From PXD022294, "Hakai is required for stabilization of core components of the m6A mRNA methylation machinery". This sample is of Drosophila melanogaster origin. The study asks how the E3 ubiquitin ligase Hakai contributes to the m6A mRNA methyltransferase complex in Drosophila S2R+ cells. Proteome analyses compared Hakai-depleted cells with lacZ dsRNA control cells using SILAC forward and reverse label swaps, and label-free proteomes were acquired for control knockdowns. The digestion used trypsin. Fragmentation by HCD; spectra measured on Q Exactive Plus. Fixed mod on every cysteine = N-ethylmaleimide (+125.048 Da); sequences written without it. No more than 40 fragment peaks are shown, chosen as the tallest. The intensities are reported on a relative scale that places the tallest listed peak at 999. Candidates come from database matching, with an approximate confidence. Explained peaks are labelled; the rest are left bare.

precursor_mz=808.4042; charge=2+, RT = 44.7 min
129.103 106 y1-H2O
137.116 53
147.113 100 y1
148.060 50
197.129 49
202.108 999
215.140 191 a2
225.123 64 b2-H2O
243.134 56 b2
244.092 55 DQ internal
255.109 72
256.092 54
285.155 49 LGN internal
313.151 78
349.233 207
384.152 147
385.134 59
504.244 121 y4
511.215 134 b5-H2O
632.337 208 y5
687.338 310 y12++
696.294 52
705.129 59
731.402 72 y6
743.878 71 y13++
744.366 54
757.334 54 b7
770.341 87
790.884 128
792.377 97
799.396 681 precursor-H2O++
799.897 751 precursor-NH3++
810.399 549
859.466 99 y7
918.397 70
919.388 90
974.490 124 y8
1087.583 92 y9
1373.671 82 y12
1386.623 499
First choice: ELGNDLDQVKNNEK, probability 0.99
Modified residues: none
Chemical formula: C66H110N20O27
Calculated monoisotopic mass: 1614.7849 Da
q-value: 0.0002